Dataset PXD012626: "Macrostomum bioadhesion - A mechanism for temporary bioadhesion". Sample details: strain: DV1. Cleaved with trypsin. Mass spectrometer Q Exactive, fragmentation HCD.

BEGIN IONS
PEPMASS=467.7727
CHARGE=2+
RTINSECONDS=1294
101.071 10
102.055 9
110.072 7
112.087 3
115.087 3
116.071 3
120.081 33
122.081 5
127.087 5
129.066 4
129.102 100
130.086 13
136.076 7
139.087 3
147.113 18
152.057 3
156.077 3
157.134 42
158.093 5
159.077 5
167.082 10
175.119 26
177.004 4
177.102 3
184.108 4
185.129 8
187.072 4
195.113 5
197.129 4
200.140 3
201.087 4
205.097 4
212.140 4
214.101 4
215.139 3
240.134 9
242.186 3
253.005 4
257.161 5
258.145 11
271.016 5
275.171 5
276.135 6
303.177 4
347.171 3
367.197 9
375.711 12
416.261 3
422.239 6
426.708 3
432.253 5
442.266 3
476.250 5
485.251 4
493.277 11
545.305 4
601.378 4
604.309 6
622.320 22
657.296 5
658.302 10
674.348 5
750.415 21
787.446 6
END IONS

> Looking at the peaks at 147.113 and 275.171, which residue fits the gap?
A gap of 128.058 fits glutamine (Q), residue mass 128.059.

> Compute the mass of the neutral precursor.
M = (m/z − 1.00728) × 2 = 933.531 Da.

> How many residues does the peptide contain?
It contains 8 residues.

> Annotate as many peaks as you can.
101.071 = Q immonium, 102.055 = E immonium, 120.081 = F immonium, 129.102 = y1-H2O, 130.086 = y1-NH3, 147.113 = y1, 157.134 = a2, 185.129 = b2, 201.087 = internal EA, 242.186 = internal LK, 257.161 = y2-H2O, 258.145 = y2-NH3, 275.171 = y2, 276.135 = internal FQ, 347.171 = internal AFQ, 367.197 = y6-NH3 2+, 375.711 = y6 2+, 422.239 = y3, 432.253 = y7 2+, 442.266 = b4, 476.250 = y4-NH3, 493.277 = y4, 604.309 = y5-H2O, 622.320 = y5, 750.415 = y6

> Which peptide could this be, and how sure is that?
1. ALKEAFQK: near certain